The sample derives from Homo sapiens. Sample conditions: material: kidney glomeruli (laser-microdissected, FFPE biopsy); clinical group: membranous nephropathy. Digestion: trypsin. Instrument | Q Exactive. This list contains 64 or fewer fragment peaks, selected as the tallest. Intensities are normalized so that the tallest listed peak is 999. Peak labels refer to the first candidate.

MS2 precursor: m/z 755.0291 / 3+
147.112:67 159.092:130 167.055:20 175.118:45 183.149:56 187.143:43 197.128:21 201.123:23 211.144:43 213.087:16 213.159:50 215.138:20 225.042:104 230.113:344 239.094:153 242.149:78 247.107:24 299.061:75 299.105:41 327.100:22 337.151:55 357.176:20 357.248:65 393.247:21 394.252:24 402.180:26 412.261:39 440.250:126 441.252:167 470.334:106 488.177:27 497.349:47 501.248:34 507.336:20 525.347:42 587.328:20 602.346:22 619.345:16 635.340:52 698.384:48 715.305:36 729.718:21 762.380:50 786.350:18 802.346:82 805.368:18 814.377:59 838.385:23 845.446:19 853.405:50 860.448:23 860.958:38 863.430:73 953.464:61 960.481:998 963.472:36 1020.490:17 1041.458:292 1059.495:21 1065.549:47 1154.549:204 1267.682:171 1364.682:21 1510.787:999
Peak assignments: 960.481: y8 | 159.092: imm. W | 802.346: b7 | 242.149: b2 | 863.430: y7 | 147.112: y1 | 762.380: y6 | 715.305: int. PTC(cam)VEQ | 501.248: b4 | 488.177: int. DGEW | 402.180: b3 | 602.346: y5 | 357.176: int. VEQ
Plausible peptides:
1) IQC(cam)VDGEWTTLPTC(cam)VEQVK (confidence 99%)
Modifications: carbamidomethylation on C3 and carbamidomethylation on C14
Chemical formula: C97H155N25O33S2
Calculated mass: 2262.0661 Da
Precursor error: -0.3 ppm
Backbone bonds with an ion: 9 of 18
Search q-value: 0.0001
Organism: Homo sapiens
Neutral mass: 2262.065 Da
Stretches of unproven order: I1-Q2, D5-E7, W8-L11, V15-V18